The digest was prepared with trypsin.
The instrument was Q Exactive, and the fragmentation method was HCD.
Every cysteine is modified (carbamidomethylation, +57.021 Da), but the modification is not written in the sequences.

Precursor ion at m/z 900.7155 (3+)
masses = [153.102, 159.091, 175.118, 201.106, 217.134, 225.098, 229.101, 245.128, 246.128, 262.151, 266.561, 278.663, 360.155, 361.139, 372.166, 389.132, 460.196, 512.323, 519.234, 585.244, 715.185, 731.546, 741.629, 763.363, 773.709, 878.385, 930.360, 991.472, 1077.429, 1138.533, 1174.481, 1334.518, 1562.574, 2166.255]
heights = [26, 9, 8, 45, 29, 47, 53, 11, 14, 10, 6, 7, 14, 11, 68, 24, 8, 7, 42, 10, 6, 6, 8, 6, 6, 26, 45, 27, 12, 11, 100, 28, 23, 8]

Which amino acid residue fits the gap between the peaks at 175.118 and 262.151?
Here the gap is 87.033, a match for serine (S) with its residue mass of 87.032.

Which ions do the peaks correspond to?
175.118 (y1) | 262.151 (y2) | 585.244 (y4) | 930.360 (y7) | 1077.429 (y8) | 1174.481 (y9) | 1334.518 (y10) | 1562.574 (y12) | 225.098 (b2) | 372.166 (b3) | 519.234 (b4) | 763.363 (b6) | 878.385 (b7) | 991.472 (b8) | 1138.533 (b9) | 245.128 (y2-NH3) | 201.106 (PM-CO internal) | 229.101 (PM internal) | 360.155 (PFD internal) | 389.132 (PMC internal)

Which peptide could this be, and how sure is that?
SHFFPFDLFPMCPFGCQCYSR - very high

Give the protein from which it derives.
Asporin (ASPN, Q9BXN1), residues 64 to 84.

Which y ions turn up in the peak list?
y1, y2, y4, y7, y8, y9, y10 and y12.